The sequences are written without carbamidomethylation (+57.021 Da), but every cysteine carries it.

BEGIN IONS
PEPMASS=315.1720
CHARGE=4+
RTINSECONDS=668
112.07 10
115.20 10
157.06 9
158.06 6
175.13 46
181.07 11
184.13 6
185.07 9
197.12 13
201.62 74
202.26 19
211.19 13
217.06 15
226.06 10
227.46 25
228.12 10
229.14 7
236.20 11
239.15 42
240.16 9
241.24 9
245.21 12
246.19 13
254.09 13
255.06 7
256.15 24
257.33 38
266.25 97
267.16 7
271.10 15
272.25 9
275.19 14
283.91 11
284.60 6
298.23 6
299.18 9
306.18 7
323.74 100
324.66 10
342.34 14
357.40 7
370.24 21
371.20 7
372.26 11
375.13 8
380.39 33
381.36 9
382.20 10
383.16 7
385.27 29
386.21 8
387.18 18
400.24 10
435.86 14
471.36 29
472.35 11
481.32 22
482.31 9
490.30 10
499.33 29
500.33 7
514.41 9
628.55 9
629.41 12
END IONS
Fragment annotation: 175.13 = y1; 201.62 = y3^2; 228.12 = a2; 239.15 = b2-NH3; 256.15 = b2; 266.25 = y4^2; 323.74 = y5^2; 370.24 = b3; 371.20 = b3 13C; 380.39 = y6^2; 499.33 = b4; 500.33 = b4 13C
Proposed sequence: VRNELDEARR
Confidence: 99%
Modified residues: none
Molecular formula: C50H88N20O18
Calculated mass: 1256.6585 Da
Explained intensity: 44%
Bond coverage: 7 of 9
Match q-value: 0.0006
From protein: ATP synthase subunit b 1 (atpF1, A9VYW7)
Species: Methylorubrum extorquens
Precursor neutral mass: 1256.659 Da
Stretches of unproven order: V1-R2, A8-R9

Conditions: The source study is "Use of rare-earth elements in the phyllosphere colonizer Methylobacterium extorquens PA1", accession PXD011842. Source organism: Methylorubrum extorquens PA1. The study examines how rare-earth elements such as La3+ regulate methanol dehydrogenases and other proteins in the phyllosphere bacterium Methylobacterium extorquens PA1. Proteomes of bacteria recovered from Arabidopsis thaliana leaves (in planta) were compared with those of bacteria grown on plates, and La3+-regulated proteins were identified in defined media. The protein sample was treated with trypsin for digestion. Peptides were fragmented with HCD and the spectra were recorded on Orbitrap Fusion. Fragment m/z values are accurate only to about 0.5.